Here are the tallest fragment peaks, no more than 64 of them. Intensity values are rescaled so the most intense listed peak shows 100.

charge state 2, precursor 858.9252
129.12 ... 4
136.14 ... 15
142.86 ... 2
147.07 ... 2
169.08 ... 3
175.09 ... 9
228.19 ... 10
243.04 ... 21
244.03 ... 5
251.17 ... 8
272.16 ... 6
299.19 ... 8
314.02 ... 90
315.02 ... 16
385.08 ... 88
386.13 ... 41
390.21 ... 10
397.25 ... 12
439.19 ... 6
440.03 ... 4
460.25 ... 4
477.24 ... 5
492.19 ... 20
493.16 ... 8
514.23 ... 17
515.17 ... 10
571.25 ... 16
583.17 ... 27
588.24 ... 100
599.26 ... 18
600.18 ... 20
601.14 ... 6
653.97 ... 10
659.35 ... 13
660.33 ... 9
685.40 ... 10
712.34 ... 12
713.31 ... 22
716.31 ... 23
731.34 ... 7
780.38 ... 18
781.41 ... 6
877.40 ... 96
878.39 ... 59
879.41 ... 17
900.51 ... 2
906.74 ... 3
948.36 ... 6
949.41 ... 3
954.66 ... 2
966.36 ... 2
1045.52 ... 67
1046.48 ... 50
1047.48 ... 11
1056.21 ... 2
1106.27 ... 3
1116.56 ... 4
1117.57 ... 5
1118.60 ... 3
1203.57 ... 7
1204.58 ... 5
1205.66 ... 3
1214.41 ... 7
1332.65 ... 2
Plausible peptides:
1. (ac)-AEAAESAPAPPPAEPAAK, secure
Formula: C75H117N19O27
Mass error: -0.5 ppm
Matched intensity: 54%
Backbone bonds with an ion: 10 of 17
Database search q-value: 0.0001
Residues whose order the peaks leave open: A1-E2, P11-A17
Peak labels:
| m/z | ion |
|---|---|
| 877.40 | y9 |
| 314.02 | b3 |
| 385.08 | b4 |
| 1045.52 | y11 |
| 878.39 | y9 iso1 |
| 1046.48 | y11 iso1 |
| 583.17 | b6-H2O |
| 243.04 | b2 |
| 780.38 | y8 |
| 514.23 | b5 |
| 1203.57 | y13 |
| 601.14 | b6 |
| 439.19 | y9^2 |
| 781.41 | y8 iso1 |
| 272.16 | y3-NH3 |
| 948.36 | y10 |
| 1204.58 | y13 iso1 |
| 129.12 | y1-H2O |
| 1116.56 | y12 |
| 949.41 | y10 iso1 |
| 147.07 | y1 |
| 1332.65 | y14 |

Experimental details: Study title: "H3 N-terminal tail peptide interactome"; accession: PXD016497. The sample derives from Xenopus laevis. The sample: material: egg extract; extract: biotinylated H3.3 N-terminal tail peptide pull-down, streptavidin beads. The proteins had been digested by trypsin. Spectra from Orbitrap Fusion, fragmentation method HCD. Fragment tolerance: 0.5 m/z.